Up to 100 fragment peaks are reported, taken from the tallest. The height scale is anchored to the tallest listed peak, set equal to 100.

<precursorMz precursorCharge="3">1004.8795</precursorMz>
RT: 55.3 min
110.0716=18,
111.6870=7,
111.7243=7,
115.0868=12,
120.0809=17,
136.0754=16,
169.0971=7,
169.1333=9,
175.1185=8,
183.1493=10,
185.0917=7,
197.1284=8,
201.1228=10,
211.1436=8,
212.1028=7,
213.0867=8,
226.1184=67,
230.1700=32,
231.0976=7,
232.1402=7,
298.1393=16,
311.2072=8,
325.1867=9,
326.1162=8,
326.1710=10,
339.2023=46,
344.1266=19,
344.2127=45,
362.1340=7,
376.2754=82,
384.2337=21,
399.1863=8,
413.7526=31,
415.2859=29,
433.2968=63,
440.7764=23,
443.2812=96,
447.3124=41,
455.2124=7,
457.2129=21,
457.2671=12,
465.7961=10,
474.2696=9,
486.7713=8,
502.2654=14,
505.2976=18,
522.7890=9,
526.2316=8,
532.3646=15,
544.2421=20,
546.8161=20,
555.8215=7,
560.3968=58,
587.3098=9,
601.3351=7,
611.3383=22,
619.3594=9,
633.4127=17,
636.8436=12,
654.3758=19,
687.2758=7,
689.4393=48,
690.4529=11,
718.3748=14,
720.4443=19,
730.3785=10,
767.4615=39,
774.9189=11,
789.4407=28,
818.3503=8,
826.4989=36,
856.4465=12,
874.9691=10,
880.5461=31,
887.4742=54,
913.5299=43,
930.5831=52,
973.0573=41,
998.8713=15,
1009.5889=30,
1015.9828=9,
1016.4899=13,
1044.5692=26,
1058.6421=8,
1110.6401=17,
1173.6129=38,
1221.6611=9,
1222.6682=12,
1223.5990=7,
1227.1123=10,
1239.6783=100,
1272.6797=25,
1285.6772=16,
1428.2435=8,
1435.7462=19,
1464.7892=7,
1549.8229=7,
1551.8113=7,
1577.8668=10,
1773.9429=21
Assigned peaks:
immonium H	110.07
immonium Y	136.08
internal VP-CO	169.13
internal VP	197.13
internal PN	212.10
internal ET-H2O	213.09
internal PQ	226.12
cleaved tag	230.17
internal ET	231.10
internal PNL	325.19
internal PQL	339.20
b1+	344.21
y1+	376.28
y5++	413.75
a2+	415.29
b2+	443.28
y2+	447.31
y6++	457.27
internal PQLY	502.27
y7++	522.79
y3+	560.40
y8++	587.31
internal PQLYV	601.34
y9++	636.84
b4+	654.38
y4+	689.44
y10++	718.37
internal PQLYVE	730.38
b5+	767.46
y11++	774.92
y5+	826.50
b6+	880.55
y13++	887.47
y6+	913.53
precursor-H2O+++	998.87
b7+	1009.59
y7+	1044.57
b8+	1110.64
y8+	1173.61
b9-H2O+	1221.66
b9-H2O+ isotope	1222.67
b19++	1227.11
b9+	1239.68
y9+	1272.68
y20++	1285.68
y10+	1435.75
b11+	1464.79
b12+	1577.87
y13+	1773.94
Call: [+229.1629]-NVPNLLETEPQLYVEMSHELAK[+229.1629], 99%
Elemental formula: C129[13C]8H220N30[15N]2O41S
Calculated monoisotopic mass: 3011.6044 Da
Mass error: +4.1 ppm
Share of listed intensity explained: 65%
Bond coverage: 19 of 21
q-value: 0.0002
Protein: Formate dehydrogenase-N subunit alpha (fdnG, A0ABX6NIA5)
Species: Oceanidesulfovibrio marinus
Residues the ladder does not order: P3-N4, P10-Q11

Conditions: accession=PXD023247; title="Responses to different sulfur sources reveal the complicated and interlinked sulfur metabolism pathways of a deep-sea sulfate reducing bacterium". The sample under study is from Oceanidesulfovibrio marinus. Experimental condition: run type: fraction series; strain: CS1; material: cells. Peptides were generated by digestion with trypsin. Instrument used: Q Exactive Plus. Fragmentation used: HCD.